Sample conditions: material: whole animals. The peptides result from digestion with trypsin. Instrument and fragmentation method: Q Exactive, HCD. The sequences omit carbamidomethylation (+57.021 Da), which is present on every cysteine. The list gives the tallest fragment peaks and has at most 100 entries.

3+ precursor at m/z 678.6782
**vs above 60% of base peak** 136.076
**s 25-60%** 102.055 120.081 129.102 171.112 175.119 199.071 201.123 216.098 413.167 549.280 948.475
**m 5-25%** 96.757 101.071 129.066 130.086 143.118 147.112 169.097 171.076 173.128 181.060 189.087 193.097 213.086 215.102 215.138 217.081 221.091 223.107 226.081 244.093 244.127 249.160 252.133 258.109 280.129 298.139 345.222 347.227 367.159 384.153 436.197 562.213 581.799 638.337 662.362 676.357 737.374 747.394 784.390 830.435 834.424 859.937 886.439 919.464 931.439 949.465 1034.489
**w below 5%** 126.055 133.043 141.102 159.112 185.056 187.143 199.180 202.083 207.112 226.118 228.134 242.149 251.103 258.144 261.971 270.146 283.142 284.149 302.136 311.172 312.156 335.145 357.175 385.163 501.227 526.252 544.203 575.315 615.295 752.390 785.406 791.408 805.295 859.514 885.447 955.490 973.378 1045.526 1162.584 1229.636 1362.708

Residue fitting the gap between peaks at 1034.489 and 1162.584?
The spacing of 128.095 matches lysine (K), whose residue mass is 128.095.

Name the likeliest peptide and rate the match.
- ESVDIQSLKDQEILTCR, 99%

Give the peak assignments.
101.071 is imm. Q, 102.055 is a1, 133.043 is imm. C(cam), 175.119 is y1, 189.087 is a2, 199.071 is b2-18, 217.081 is b2, 298.139 is b3-18, 302.136 is internal SVD, 335.145 is y2, 357.175 is internal DIQ, 413.167 is b4-18, 436.197 is y3, 501.227 is internal KDQE, 526.252 is b5-18, 549.280 is y4, 581.799 is y9^2, 638.337 is y10^2, 662.362 is y5, 737.374 is y12-17^2, 791.408 is y6, 859.937 is y14^2, 919.464 is y7, 1034.489 is y8, 1162.584 is y9, 1362.708 is y11